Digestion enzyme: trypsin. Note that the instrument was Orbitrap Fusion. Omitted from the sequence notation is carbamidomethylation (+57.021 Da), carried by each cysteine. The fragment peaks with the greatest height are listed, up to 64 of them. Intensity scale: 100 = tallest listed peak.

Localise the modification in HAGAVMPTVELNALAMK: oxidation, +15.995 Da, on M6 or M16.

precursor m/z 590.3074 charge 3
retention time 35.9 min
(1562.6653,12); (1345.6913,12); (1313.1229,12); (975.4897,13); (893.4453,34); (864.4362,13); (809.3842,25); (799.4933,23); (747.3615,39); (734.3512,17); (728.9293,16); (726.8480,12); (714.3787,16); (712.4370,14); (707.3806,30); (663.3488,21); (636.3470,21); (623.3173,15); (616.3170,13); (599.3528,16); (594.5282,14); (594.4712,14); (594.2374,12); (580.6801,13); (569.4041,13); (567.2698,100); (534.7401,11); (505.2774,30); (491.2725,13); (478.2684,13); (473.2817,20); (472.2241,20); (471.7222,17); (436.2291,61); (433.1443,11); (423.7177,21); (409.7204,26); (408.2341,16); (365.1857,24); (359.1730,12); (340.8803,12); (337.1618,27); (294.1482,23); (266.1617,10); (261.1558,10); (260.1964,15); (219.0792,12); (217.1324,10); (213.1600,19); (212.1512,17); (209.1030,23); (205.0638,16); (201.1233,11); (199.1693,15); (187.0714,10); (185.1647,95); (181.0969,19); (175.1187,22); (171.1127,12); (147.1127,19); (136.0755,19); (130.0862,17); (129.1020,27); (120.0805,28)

The site turns out to be M16: HAGAVMPTVELNALAM(ox)K. On the basis of y2 at 294.1482, y3 at 365.1857 and b6 at 567.2698, the site that fits is M16, not M6.

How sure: very strong, 99%
Labelled peaks: [(129.1020, "y1-H2O"), (130.0862, "y1-NH3"), (147.1127, "y1"), (209.1030, "b2"), (294.1482, "y2"), (337.1618, "b4"), (359.1730, "internal-GAVM"), (365.1857, "y3"), (408.2341, "a5"), (423.7177, "b9-H2O++"), (436.2291, "b5"), (478.2684, "y4"), (567.2698, "b6"), (599.3528, "y6-CH4SO"), (663.3488, "y6"), (712.4370, "y7-CH4SO"), (747.3615, "b8-H2O"), (864.4362, "b9")]